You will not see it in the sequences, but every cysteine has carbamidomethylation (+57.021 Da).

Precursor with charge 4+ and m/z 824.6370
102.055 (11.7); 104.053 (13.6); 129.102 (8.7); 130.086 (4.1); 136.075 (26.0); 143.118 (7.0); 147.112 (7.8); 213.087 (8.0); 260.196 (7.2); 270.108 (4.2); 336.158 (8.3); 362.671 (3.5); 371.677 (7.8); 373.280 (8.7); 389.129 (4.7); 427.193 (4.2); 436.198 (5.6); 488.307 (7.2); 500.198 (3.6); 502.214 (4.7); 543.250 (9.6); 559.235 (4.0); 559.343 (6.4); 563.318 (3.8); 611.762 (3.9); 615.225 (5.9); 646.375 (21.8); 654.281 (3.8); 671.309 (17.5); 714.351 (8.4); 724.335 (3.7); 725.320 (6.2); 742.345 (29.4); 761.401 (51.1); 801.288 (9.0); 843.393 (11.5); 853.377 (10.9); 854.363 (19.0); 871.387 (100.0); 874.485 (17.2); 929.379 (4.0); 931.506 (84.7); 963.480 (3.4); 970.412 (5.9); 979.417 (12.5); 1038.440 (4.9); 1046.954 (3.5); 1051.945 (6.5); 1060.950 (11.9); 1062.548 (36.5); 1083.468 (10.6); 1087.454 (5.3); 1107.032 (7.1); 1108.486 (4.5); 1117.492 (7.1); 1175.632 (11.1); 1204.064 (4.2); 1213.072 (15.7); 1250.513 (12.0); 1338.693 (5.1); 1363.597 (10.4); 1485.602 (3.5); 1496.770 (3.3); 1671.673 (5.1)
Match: QREEQAEPDGTEDADKSAYLMGLN[Deamidated]SADLLK
Confidence: confident
Theoretical neutral mass: 3294.5198 Da; Mass error: -0.3 ppm; Matched intensity: 91%; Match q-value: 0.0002; Protein match: Myosin-6 (MYH6, P13533); Protein's organism: Homo sapiens; Stretches of unproven order: Q1-E4, P8-D9, G10-E12, A14-D15, S17-A18
Peak assignments: 102.055 E immonium, 104.053 M immonium, 129.102 y1-H2O, 130.086 y1-NH3, 136.075 Y immonium, 147.112 y1, 213.087 internal-PD, 260.196 y2, 270.108 internal-PDG, 336.158 b5++, 362.671 b6-H2O++, 371.677 b6++, 373.280 y3, 389.129 internal-N[Deamidated]SAD, 427.193 b7-H2O++, 436.198 b7++, 488.307 y4, 500.198 internal-PDGTE, 543.250 b4, 559.343 y5, 615.225 internal-PDGTED, 646.375 y6, 654.281 b5-NH3, 671.309 b5, 714.351 a6, 724.335 b6-H2O, 725.320 b6-NH3, 742.345 b6, 761.401 y7, 843.393 a7, 853.377 b7-H2O, 854.363 b7-NH3, 871.387 b7, 874.485 y8, 931.506 y9, 963.480 y18++, 970.412 b18-H2O++, 979.417 b18++, 1051.945 b19-H2O++, 1060.950 b19++, 1062.548 y10, 1083.468 b9, 1107.032 y21++, 1108.486 b20-H2O++, 1117.492 b20++, 1175.632 y11, 1204.064 y23-H2O++, 1213.072 y23++, 1338.693 y12, 1485.602 b13, 1496.770 y14, 1671.673 b15

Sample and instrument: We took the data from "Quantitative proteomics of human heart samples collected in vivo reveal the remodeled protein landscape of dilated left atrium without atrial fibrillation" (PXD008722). This sample is of Homo sapiens origin. Deep label-free proteomics of cardiac biopsies taken during mitral valve surgery from patients with mitral valve regurgitation and dilated left atrium but no atrial fibrillation, comparing right atrium, left atrium and left ventricle. These runs cover only right atrial biopsies from three individuals, each pre-fractionated into 12 high-pH fractions. The sample: material: right atrium biopsy; clinical group: mitral valve regurgitation; fraction: 3. Digested with trypsin. Instrument: Q Exactive; fragmentation: HCD.